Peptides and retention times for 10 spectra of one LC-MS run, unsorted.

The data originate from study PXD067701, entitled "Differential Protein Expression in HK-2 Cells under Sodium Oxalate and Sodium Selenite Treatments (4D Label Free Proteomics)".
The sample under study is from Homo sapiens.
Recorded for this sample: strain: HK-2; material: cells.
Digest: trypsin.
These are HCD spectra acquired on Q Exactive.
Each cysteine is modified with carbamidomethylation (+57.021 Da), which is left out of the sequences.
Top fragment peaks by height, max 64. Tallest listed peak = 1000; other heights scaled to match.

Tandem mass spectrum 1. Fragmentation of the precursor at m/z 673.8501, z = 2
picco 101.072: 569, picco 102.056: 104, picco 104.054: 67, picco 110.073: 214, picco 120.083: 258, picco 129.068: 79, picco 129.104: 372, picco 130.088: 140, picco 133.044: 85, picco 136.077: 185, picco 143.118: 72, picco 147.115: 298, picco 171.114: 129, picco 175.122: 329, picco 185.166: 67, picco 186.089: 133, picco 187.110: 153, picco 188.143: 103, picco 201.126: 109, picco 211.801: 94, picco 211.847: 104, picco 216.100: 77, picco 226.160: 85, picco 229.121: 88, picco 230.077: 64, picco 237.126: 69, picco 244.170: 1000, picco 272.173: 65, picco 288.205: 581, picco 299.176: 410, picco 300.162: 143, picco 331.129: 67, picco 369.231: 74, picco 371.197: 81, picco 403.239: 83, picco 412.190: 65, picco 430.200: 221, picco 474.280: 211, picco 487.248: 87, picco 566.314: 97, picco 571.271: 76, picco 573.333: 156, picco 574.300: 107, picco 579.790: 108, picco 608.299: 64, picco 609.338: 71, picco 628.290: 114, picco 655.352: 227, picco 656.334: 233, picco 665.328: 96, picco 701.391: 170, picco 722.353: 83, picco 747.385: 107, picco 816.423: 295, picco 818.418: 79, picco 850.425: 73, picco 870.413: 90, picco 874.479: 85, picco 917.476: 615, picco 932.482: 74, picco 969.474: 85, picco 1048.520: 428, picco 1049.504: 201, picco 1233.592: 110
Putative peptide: LGQMTDQVADLR [almost certain]
Ion assignments:
| m/z | ion |
|---|---|
| 101.072 | Imm-Q |
| 104.054 | Imm-M |
| 143.118 | a2 |
| 171.114 | b2 |
| 175.122 | y1 |
| 288.205 | y2 |
| 299.176 | b3 |
| 403.239 | y3 |
| 573.333 | y5 |
| 579.790 | y10-18(2+) |
| 608.299 | y11-18(2+) |
| 628.290 | b6-18 |
| 665.328 | precursor-17(2+) |
| 701.391 | y6 |
| 816.423 | y7 |
| 917.476 | y8 |
| 1048.520 | y9 |
| 1233.592 | y11 |
Elution time: 31.1 minutes

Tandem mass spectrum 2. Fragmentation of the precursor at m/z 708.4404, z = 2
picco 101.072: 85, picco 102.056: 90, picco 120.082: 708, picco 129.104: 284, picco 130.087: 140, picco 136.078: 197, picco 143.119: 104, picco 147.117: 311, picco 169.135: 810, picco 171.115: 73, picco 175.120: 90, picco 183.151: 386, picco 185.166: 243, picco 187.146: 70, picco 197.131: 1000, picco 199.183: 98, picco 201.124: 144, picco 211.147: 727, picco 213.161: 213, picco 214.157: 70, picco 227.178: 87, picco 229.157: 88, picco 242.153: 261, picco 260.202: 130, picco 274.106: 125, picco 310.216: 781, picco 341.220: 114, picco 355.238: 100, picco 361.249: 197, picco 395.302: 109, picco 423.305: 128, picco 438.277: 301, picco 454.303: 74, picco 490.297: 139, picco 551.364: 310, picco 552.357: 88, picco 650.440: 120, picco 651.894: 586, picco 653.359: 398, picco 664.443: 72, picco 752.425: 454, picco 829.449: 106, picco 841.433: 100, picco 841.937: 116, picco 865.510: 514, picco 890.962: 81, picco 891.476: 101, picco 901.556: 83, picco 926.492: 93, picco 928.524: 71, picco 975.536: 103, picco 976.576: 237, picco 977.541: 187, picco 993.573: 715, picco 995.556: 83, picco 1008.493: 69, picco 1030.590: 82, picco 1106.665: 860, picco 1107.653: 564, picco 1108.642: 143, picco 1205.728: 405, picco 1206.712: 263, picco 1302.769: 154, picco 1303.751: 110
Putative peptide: IPVIQIVYETLK [almost certain]
Ion assignments:
| m/z | ion |
|---|---|
| 101.072 | Imm-Q |
| 102.056 | Imm-E |
| 129.104 | y1-18 |
| 130.087 | y1-17 |
| 136.078 | Imm-Y |
| 147.117 | y1 |
| 169.135 | int. PV-28 |
| 183.151 | a2 |
| 185.166 | int. VI-28 |
| 197.131 | int. PV |
| 211.147 | b2 |
| 213.161 | int. VI |
| 214.157 | int. IQ-28 |
| 242.153 | int. IQ |
| 260.202 | y2 |
| 310.216 | b3 |
| 341.220 | int. VIQ |
| 355.238 | int. IQI |
| 361.249 | y3 |
| 423.305 | b4 |
| 438.277 | int. PVIQ |
| 490.297 | y4 |
| 551.364 | b5 |
| 651.894 | y11(2+) |
| 653.359 | y5 |
| 664.443 | b6 |
| 752.425 | y6 |
| 865.510 | y7 |
| 993.573 | y8 |
| 1106.665 | y9 |
| 1205.728 | y10 |
| 1302.769 | y11 |
Elution time: 138.7 minutes

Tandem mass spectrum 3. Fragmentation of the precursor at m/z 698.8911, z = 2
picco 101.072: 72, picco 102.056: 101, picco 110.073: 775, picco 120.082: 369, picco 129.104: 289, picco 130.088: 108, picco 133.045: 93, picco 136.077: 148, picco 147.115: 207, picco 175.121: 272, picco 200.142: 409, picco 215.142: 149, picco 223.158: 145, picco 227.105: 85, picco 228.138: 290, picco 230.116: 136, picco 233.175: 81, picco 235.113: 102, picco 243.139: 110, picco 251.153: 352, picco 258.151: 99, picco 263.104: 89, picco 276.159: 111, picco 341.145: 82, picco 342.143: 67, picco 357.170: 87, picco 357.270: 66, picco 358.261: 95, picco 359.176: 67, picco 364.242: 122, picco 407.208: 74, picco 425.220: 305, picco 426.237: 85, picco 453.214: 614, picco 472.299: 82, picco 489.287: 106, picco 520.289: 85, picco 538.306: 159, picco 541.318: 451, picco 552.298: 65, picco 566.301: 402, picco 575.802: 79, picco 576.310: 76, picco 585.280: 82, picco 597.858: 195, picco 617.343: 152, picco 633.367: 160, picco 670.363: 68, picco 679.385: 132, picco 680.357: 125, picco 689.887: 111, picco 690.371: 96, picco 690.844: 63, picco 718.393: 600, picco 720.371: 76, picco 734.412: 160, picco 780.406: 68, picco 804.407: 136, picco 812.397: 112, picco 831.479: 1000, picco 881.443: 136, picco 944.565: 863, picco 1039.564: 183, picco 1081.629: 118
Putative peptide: SDLHLLTQSQVR [almost certain]
Ion assignments:
| m/z | ion |
|---|---|
| 101.072 | Imm-Q |
| 110.073 | Imm-H |
| 175.121 | y1 |
| 200.142 | int. QV-28 |
| 215.142 | int. LT |
| 223.158 | int. LH-28 |
| 228.138 | int. QV |
| 230.116 | int. TQ |
| 251.153 | int. LH |
| 364.242 | int. LHL |
| 425.220 | a4 |
| 453.214 | b4 |
| 489.287 | y4 |
| 538.306 | a5 |
| 541.318 | y9(2+) |
| 566.301 | b5 |
| 597.858 | y10(2+) |
| 617.343 | y5 |
| 679.385 | b6 |
| 689.887 | precursor-18(2+) |
| 690.371 | precursor-17(2+) |
| 718.393 | y6 |
| 831.479 | y7 |
| 944.565 | y8 |
| 1081.629 | y9 |
Elution time: 25.8 minutes

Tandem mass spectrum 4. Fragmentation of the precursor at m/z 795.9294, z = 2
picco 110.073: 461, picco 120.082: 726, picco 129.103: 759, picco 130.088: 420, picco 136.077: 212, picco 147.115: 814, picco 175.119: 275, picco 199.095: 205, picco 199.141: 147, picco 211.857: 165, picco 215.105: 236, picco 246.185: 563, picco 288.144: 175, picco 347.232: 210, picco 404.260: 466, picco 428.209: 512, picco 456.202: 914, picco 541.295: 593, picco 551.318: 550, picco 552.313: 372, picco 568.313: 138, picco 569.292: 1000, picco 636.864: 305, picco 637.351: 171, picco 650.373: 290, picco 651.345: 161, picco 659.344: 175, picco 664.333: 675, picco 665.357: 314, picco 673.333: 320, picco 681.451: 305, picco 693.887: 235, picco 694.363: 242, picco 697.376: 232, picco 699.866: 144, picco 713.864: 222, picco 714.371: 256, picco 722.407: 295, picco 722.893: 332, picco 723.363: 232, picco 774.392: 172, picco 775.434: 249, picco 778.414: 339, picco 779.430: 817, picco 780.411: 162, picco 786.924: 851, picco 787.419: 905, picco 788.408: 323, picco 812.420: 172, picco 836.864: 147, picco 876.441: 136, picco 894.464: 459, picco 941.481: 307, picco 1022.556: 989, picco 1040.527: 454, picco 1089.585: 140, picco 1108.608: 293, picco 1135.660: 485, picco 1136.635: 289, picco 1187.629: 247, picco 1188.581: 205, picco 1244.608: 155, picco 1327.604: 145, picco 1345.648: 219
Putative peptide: FGGGHIKDEVFGTVK [almost certain]
Ion assignments:
| m/z | ion |
|---|---|
| 110.073 | Imm-H |
| 120.082 | Imm-F |
| 129.103 | y1-18 |
| 130.088 | y1-17 |
| 147.115 | y1 |
| 246.185 | y2 |
| 347.232 | y3 |
| 428.209 | a5 |
| 456.202 | b5 |
| 551.318 | y5 |
| 568.313 | y10(2+) |
| 569.292 | b6 |
| 664.333 | b13-18(2+) |
| 665.357 | y12(2+) |
| 673.333 | b13(2+) |
| 697.376 | b7 |
| 713.864 | b14-18(2+) |
| 714.371 | b14-18(2+)+i |
| 779.430 | y7 |
| 786.924 | precursor-18(2+) |
| 787.419 | precursor-17(2+) |
| 812.420 | b8 |
| 876.441 | y8-18 |
| 894.464 | y8 |
| 1022.556 | y9 |
| 1040.527 | b10 |
| 1244.608 | b12 |
| 1345.648 | b13 |
Elution time: 24.2 minutes

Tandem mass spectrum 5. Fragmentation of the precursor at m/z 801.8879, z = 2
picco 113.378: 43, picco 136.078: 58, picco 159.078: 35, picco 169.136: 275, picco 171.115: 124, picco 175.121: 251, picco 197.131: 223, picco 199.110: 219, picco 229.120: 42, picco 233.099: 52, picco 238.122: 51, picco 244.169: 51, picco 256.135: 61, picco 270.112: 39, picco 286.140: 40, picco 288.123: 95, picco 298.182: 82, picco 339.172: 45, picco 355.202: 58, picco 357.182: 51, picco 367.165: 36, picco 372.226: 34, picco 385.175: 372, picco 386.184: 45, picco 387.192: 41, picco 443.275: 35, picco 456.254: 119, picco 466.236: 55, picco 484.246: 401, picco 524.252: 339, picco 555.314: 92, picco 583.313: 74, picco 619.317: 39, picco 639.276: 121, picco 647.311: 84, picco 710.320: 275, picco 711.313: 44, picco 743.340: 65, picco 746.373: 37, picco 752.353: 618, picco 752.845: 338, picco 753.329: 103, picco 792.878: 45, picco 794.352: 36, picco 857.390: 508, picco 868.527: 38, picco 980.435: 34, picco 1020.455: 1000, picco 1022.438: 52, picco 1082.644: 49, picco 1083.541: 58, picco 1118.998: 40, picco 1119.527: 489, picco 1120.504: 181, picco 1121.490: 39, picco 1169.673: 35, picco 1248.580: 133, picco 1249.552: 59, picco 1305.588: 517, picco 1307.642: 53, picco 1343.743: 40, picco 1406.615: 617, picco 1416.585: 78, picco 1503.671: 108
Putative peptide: VPTGEVYFADSFDR [almost certain]
Ion assignments:
| m/z | ion |
|---|---|
| 136.078 | Imm-Y |
| 159.078 | int. TG |
| 169.136 | a2 |
| 171.115 | int. PT-28 |
| 175.121 | y1 |
| 197.131 | b2 |
| 199.110 | int. PT |
| 229.120 | int. EV |
| 270.112 | int. TGE-18 |
| 288.123 | int. TGE |
| 298.182 | b3 |
| 355.202 | b4 |
| 385.175 | int. PTGE |
| 387.192 | int. TGEV |
| 456.254 | a5 |
| 466.236 | b5-18 |
| 484.246 | b5 |
| 524.252 | y4 |
| 583.313 | b6 |
| 639.276 | y5 |
| 647.311 | int. PTGEVY |
| 710.320 | y6 |
| 743.340 | y13-18(2+) |
| 746.373 | b7 |
| 752.353 | y13(2+) |
| 792.878 | precursor-18(2+) |
| 857.390 | y7 |
| 1020.455 | y8 |
| 1119.527 | y9 |
| 1248.580 | y10 |
| 1305.588 | y11 |
Elution time: 64.5 minutes

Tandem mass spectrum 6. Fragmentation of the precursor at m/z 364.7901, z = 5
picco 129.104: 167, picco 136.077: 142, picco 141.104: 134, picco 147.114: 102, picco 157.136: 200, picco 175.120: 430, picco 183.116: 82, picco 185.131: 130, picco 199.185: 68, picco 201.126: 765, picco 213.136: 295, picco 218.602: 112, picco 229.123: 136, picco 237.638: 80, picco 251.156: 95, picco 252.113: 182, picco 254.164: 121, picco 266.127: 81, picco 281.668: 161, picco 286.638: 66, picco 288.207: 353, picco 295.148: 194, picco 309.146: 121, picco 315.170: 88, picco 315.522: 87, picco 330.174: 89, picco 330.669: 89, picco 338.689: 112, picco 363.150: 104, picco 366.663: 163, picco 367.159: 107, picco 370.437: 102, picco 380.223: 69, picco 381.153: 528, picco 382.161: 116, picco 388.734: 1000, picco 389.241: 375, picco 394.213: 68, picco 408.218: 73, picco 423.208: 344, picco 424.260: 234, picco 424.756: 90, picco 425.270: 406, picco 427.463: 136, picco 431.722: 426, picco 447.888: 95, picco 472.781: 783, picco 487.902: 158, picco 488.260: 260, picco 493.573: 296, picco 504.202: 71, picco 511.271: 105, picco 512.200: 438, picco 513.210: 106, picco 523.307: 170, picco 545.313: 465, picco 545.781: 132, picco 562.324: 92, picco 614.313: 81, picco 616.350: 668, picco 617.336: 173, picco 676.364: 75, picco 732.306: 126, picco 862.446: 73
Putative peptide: IDLHNHDLGENHHLR [almost certain]
Ion assignments:
| m/z | ion |
|---|---|
| 175.120 | y1 |
| 201.126 | a2 |
| 213.136 | y3(2+) |
| 229.123 | b2 |
| 281.668 | y4(2+) |
| 288.207 | y2 |
| 330.174 | y5-17(2+) |
| 338.689 | y5(2+) |
| 381.153 | int. ENH |
| 394.213 | y6-18(2+) |
| 423.208 | y7-17(2+) |
| 425.270 | y3 |
| 431.722 | y7(2+) |
| 447.888 | y11(3+) |
| 488.260 | y8(2+) |
| 493.573 | y12(3+) |
| 504.202 | int. HNHD |
| 545.781 | y9(2+) |
| 562.324 | y4 |
| 614.313 | y10(2+) |
| 676.364 | y5 |
| 862.446 | y7 |
Elution time: 16.9 minutes

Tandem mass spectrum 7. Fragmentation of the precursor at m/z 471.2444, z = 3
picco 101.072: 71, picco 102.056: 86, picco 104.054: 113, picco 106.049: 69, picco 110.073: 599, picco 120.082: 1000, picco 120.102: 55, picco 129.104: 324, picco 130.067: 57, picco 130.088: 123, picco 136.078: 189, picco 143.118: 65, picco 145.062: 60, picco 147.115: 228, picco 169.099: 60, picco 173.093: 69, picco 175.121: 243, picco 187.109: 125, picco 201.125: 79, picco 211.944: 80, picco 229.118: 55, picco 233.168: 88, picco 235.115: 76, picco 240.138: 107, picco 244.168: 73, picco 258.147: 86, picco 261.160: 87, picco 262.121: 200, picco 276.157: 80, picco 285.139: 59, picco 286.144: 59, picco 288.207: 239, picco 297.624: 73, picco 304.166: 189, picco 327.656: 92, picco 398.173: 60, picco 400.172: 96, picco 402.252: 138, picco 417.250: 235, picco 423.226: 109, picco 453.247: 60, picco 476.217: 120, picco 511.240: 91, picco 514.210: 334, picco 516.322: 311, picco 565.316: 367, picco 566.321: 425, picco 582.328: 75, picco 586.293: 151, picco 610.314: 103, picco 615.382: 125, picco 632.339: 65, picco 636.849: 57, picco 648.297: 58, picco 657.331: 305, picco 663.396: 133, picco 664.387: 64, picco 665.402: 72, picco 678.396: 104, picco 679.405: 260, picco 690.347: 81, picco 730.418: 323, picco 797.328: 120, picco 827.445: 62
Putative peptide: DFHNPADVVEIR [almost certain]
Ion assignments:
| m/z | ion |
|---|---|
| 102.056 | Imm-E |
| 110.073 | Imm-H |
| 120.082 | Imm-F |
| 175.121 | y1 |
| 235.115 | a2 |
| 286.144 | int. ADV |
| 288.207 | y2 |
| 297.624 | b5-17(2+) |
| 398.173 | int. NPAD |
| 400.172 | b3 |
| 417.250 | y3 |
| 514.210 | b4 |
| 516.322 | y4 |
| 615.382 | y5 |
| 730.418 | y6 |
| 797.328 | b7 |
Elution time: 43.3 minutes

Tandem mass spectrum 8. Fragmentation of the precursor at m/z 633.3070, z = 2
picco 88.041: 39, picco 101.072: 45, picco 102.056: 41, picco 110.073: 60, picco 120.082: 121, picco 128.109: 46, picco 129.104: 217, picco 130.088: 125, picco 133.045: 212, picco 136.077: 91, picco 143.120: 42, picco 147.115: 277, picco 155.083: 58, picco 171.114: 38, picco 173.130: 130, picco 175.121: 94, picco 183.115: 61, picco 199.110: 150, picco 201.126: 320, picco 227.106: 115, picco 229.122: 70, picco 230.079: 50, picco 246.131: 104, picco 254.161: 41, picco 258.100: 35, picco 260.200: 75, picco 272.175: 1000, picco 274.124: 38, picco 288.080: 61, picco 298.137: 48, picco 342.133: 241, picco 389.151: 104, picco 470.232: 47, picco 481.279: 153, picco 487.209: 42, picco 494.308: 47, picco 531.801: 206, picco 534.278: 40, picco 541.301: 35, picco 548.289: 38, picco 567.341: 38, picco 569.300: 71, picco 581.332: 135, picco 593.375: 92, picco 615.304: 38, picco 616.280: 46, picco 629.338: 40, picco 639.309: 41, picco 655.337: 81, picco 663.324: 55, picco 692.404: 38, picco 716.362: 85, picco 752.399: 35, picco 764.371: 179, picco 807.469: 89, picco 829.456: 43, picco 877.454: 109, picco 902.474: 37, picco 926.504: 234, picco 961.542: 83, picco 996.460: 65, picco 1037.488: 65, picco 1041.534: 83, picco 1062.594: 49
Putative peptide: DLCLTEQQMK [almost certain]
Ion assignments:
| m/z | ion |
|---|---|
| 88.041 | a1 |
| 101.072 | Imm-Q |
| 102.056 | Imm-E |
| 129.104 | y1-18 |
| 130.088 | y1-17 |
| 133.045 | Imm-C(cam) |
| 147.115 | y1 |
| 201.126 | a2 |
| 229.122 | b2 |
| 389.151 | b3 |
| 534.278 | y4 |
| 663.324 | y5 |
| 764.371 | y6 |
| 877.454 | y7 |
| 1037.488 | y8 |
Elution time: 27.0 minutes

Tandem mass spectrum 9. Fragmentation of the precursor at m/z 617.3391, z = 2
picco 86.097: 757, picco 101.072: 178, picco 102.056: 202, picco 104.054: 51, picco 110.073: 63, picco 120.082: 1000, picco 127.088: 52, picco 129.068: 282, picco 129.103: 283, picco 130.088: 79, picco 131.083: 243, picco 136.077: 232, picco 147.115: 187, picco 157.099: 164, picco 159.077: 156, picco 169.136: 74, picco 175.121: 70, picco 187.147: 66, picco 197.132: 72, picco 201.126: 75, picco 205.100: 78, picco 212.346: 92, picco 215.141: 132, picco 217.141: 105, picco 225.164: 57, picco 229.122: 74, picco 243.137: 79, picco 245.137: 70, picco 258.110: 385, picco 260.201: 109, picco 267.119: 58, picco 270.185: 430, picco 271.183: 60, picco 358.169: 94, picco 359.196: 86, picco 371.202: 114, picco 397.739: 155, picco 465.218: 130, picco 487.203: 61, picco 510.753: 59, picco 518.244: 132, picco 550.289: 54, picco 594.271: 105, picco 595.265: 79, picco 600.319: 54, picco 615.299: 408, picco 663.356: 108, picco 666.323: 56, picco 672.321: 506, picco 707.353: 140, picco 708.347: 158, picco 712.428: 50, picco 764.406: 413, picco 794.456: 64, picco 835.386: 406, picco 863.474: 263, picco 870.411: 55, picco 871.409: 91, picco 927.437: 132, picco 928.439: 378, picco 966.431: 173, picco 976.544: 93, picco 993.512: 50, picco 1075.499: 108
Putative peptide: GAELVTCGSVLK [almost certain]
Ion assignments:
| m/z | ion |
|---|---|
| 86.097 | Imm-L/I |
| 101.072 | a2 |
| 102.056 | Imm-E |
| 129.068 | b2 |
| 129.103 | y1-18 |
| 130.088 | y1-17 |
| 147.115 | y1 |
| 258.110 | b3 |
| 260.201 | y2 |
| 371.202 | b4 |
| 663.356 | y6 |
| 764.406 | y7 |
| 863.474 | y8 |
| 976.544 | y9 |
Elution time: 31.4 minutes

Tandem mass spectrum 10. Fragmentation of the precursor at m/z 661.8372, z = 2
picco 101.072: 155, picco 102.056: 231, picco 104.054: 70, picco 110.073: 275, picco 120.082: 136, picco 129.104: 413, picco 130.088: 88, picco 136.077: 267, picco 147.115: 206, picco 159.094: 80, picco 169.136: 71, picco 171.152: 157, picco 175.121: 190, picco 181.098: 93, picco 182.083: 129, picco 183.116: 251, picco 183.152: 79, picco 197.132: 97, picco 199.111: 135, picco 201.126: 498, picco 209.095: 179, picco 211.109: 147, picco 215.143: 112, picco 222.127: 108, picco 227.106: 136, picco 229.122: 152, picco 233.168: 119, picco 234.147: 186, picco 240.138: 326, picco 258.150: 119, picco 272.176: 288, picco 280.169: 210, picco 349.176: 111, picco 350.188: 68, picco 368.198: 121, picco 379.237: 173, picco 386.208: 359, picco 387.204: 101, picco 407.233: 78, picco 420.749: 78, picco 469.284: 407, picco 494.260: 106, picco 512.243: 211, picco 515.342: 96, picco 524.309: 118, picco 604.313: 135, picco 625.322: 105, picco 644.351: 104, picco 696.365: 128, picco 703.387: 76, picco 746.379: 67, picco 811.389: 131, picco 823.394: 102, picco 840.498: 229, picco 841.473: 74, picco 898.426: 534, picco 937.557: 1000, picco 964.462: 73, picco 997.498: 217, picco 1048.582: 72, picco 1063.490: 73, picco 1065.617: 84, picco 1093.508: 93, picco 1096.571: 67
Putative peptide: EPVVSDAIYDSK [almost certain]
Ion assignments:
| m/z | ion |
|---|---|
| 102.056 | a1 |
| 129.104 | y1-18 |
| 130.088 | y1-17 |
| 136.077 | Imm-Y |
| 147.115 | y1 |
| 199.111 | a2 |
| 209.095 | b2-18 |
| 227.106 | b2 |
| 234.147 | y2 |
| 349.176 | y3 |
| 407.233 | b4-18 |
| 494.260 | b5-18 |
| 512.243 | y4 |
| 625.322 | y5 |
| 696.365 | y6 |
| 811.389 | y7 |
| 898.426 | y8 |
| 997.498 | y9 |
| 1096.571 | y10 |
Elution time: 26.9 minutes